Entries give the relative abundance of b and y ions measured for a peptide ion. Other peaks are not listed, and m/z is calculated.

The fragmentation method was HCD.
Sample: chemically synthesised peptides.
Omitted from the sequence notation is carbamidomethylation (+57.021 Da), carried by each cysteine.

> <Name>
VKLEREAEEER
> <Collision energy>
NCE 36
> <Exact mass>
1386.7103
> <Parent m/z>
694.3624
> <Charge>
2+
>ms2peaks
175.119 | 779 <y1>
228.171 | 140 <b2>
304.162 | 999 <y2>
341.255 | 50 <b3>
433.204 | 210 <y3>
459.717 | 260 <y7++>
524.239 | 40 <y8++>
580.781 | 70 <y9++>
626.398 | 90 <b5>
633.284 | 150 <y5>
644.828 | 90 <y10++>
755.441 | 80 <b6>
762.326 | 190 <y6>
955.521 | 260 <b8>
1084.563 | 509 <b9>
1213.606 | 280 <b10>
//

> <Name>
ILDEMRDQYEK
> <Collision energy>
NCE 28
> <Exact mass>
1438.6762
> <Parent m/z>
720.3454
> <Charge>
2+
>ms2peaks
147.113 | 619 <y1>
227.175 | 340 <b2>
276.155 | 270 <y2>
342.202 | 150 <b3>
439.219 | 150 <y3>
471.245 | 50 <b4>
485.227 | 110 <y7++>
501.240 | 50 <b8++>
549.748 | 609 <y8++>
567.277 | 260 <y4>
607.261 | 420 <y9++>
663.803 | 979 <y10++>
682.304 | 50 <y5>
758.387 | 80 <b6>
838.405 | 140 <y6>
873.413 | 500 <b7>
969.446 | 200 <y7>
1001.472 | 430 <b8>
1098.488 | 200 <y8>
1164.535 | 509 <b9>
1213.515 | 999 <y9>
1293.578 | 999 <b10>
1326.599 | 240 <y10>
//

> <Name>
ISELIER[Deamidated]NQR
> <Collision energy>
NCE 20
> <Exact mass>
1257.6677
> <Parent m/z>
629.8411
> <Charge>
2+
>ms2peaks
175.119 | 110 <y1>
201.123 | 180 <b2>
303.178 | 80 <y2>
330.166 | 350 <b3>
408.720 | 30 <y6++>
417.220 | 340 <y3>
443.250 | 709 <b4>
465.262 | 70 <y7++>
529.783 | 310 <y8++>
556.334 | 450 <b5>
573.299 | 240 <y9++>
574.306 | 320 <y4>
685.377 | 160 <b6>
703.348 | 999 <y5>
816.432 | 639 <y6>
842.462 | 90 <b7>
929.516 | 260 <y7>
956.505 | 30 <b8>
1058.559 | 140 <y8>
1084.563 | 40 <b9>
1145.591 | 90 <y9>
//

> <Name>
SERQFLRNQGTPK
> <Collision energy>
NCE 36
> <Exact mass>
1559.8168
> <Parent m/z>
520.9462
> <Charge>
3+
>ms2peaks
147.113 | 310 <y1>
217.082 | 110 <b2>
244.166 | 949 <y2>
345.213 | 10 <y3>
373.183 | 110 <b3>
459.251 | 120 <b7++>
501.242 | 80 <b4>
516.273 | 240 <b8++>
530.293 | 30 <y5>
530.799 | 10 <y9++>
580.302 | 210 <b9++>
608.813 | 709 <b10++>
644.336 | 40 <y6>
648.310 | 110 <b5>
659.337 | 999 <b11++>
707.863 | 110 <b12++>
761.394 | 80 <b6>
917.495 | 50 <b7>
//

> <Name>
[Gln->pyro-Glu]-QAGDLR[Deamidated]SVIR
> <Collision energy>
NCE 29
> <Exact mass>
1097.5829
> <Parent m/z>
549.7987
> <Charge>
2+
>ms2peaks
175.119 | 190 <y1>
183.076 | 60 <b2>
288.203 | 180 <y2>
355.125 | 609 <b4>
372.740 | 50 <y6++>
387.271 | 130 <y3>
468.209 | 150 <b5>
474.303 | 999 <y4>
631.389 | 270 <y5>
744.473 | 70 <y6>
//

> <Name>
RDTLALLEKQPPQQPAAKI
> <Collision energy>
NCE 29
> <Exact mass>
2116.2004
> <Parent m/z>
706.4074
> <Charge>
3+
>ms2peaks
260.197 | 140 <y2>
392.240 | 30 <b7++>
475.277 | 450 <y9++>
499.324 | 230 <y5>
557.304 | 130 <b5>
584.838 | 729 <b10++>
603.354 | 40 <y11++>
633.364 | 130 <b11++>
670.388 | 240 <b6>
745.920 | 40 <b13++>
783.472 | 320 <b7>
809.949 | 200 <b14++>
852.494 | 150 <y8>
893.994 | 120 <b16++>
912.515 | 410 <b8>
929.513 | 250 <b17++>
949.547 | 999 <y9>
1040.610 | 340 <b9>
1077.605 | 40 <y10>
1168.668 | 170 <b10>
//

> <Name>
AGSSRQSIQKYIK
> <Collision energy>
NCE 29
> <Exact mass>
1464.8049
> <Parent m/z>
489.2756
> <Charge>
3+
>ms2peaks
129.066 | 130 <b2>
147.113 | 140 <y1>
216.098 | 10 <b3>
260.197 | 50 <y2>
337.664 | 40 <b7++>
394.206 | 20 <b8++>
423.260 | 90 <y3>
459.231 | 20 <b5>
522.283 | 30 <b10++>
551.355 | 100 <y4>
582.348 | 20 <y9++>
587.290 | 20 <b6>
603.815 | 180 <b11++>
625.864 | 140 <y10++>
660.357 | 170 <b12++>
669.380 | 559 <y11++>
674.322 | 150 <b7>
679.414 | 210 <y5>
697.891 | 999 <y12++>
787.406 | 90 <b8>
792.498 | 30 <y6>
879.530 | 10 <y7>
915.464 | 90 <b9>
//